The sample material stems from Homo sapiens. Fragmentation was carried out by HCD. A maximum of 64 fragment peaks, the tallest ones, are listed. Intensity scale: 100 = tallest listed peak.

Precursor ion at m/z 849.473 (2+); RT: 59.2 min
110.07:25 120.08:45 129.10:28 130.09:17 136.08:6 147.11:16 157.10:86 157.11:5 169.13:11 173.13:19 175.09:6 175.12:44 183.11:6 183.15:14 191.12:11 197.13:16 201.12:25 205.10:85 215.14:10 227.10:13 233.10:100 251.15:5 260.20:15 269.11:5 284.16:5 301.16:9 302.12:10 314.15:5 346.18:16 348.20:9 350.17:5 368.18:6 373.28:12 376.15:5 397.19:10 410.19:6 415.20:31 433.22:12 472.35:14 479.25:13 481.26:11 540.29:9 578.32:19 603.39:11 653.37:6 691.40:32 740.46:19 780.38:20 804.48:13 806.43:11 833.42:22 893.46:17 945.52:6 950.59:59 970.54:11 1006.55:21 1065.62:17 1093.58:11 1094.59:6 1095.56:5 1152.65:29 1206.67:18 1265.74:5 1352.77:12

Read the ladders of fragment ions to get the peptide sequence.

The precursor sits at m/z 849.473 with charge 2+, so the neutral mass is 1696.931 Da.

y series, C-terminal end first, starting from the mass of water plus a proton (19.018):
y1 147.11: +128.09 = K
y2 260.20: +113.09 = L/I
y3 373.28: +113.08 = L/I
y4 472.35: +99.07 = V
y5 603.39: +131.04 = M
y6 740.46: +137.07 = H
y8 950.59: +210.13 = a gap, perhaps L/I + P
y9 1065.62: +115.03 = D
y10 1152.65: +87.03 = S
y11 1265.74: +113.09 = L/I
y12 1352.77: +87.03 = S
The gap from the last y ion to the whole peptide (MH+) is 345.17, which corresponds to a gap, not read here

The b series is read from the N-terminus and starts from a proton (1.007):
b2 233.10: +232.09 = a gap, perhaps M + T
b3 346.18: +113.08 = L/I
b4 433.22: +87.04 = S
b? 1095.56: +662.34 = a gap, not read here

What the steps support is <232.09>LSLSD<210.13>HMVLLK; they leave the rest open. Mass does not tell L from I, so L stands for either.

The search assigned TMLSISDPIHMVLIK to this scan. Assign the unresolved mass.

232.09 = TM (calculated 232.088)
210.13 = PI (calculated 210.137)
Whole peptide: calculated 1696.926 Da, measured 1696.931.

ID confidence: secure
Interpreted peaks: y_1 = 147.11, y_2 = 260.20, y_3 = 373.28, y_4 = 472.35, y_5 = 603.39, y_6 = 740.46, y_8 = 950.59, y_9 = 1065.62, y_10 = 1152.65, y_11 = 1265.74, y_12 = 1352.77, b_2 = 233.10, b_3 = 346.18, b_4 = 433.22, b_10 = 1095.56, y_1-H2O = 129.10, y_1-NH3 = 130.09, b_4-H2O = 415.20, a_2 = 205.10, internal LS-CO = 173.13, internal LS-H2O = 183.11, internal LS = 201.12, internal IH = 251.15, internal HM = 269.11, internal PIH = 348.20, internal HMV = 368.18, internal PIHM = 479.25, internal IHMV = 481.26, internal PIHMV = 578.32, internal PIHMVL = 691.40, imm H = 110.07